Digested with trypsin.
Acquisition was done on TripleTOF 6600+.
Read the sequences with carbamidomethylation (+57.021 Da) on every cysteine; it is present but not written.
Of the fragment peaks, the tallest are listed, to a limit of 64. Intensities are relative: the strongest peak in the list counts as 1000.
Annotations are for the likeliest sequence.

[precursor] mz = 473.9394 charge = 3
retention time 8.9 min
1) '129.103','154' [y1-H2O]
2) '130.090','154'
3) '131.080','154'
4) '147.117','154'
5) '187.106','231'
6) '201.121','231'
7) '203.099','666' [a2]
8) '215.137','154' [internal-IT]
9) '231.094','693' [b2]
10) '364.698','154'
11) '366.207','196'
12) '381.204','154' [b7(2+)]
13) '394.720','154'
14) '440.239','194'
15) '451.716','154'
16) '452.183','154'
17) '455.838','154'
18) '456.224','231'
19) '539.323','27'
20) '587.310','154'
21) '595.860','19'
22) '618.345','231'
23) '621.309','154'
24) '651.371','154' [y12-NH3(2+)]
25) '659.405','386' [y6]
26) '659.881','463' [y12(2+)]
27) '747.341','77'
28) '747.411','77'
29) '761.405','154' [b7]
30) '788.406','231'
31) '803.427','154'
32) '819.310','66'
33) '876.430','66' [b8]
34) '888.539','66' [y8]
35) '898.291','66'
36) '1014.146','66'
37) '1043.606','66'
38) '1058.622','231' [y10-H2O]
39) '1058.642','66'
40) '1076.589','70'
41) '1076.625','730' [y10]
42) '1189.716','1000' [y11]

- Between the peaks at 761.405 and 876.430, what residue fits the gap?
  The two peaks differ by 115.025; this matches aspartate (D), residue mass 115.027.

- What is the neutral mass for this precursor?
  1418.796 Da, from (m/z − 1.00728) × 3.

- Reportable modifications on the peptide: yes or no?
  Nope.

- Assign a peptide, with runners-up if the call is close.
  TEITSTKDVLGKK (confidence 0.99)

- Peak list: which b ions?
  b2, b7 and b8.

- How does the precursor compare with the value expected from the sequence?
  Calculated m/z: 473.9400; error: -1.2 ppm.

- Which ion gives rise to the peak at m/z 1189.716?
  The identity of the m/z 1189.716 peak is y11: the last 11 residues (ITSTKDVLGKK), charge 1+.

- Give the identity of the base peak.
  The peak at m/z 1189.716 is the ion y11, which here means the last 11 residues (ITSTKDVLGKK), charge 1+.